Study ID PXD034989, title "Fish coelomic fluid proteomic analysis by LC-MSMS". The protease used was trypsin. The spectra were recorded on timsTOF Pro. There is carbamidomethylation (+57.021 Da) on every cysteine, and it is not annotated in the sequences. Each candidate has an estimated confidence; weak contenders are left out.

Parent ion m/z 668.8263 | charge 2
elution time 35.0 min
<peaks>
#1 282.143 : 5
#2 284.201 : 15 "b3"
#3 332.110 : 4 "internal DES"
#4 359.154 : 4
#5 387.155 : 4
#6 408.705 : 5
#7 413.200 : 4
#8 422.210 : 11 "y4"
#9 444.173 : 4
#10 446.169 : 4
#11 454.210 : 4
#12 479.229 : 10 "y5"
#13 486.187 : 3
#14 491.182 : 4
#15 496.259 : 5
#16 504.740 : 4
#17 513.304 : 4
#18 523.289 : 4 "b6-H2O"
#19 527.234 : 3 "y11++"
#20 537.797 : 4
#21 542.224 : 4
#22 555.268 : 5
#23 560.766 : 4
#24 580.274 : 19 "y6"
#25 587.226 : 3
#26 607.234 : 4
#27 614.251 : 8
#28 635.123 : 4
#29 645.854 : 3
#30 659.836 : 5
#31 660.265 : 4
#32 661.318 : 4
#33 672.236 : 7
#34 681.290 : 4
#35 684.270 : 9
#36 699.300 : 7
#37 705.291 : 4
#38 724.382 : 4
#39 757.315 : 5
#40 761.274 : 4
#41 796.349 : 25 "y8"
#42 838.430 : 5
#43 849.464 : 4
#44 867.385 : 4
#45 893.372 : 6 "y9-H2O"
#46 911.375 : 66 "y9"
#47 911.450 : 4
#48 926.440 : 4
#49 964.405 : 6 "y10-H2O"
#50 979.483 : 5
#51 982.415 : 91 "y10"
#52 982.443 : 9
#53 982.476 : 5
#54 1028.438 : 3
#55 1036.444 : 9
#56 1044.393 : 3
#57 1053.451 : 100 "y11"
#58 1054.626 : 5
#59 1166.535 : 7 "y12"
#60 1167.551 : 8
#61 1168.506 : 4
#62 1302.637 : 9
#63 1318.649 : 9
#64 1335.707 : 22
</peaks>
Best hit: GILAADESTGSMGK
Probability correct: 99%
Modifications: none
Mass error: +3.0 ppm
Explained intensity: 59%
Backbone bonds with an ion: 8 of 13
Observed mass: 1335.638 Da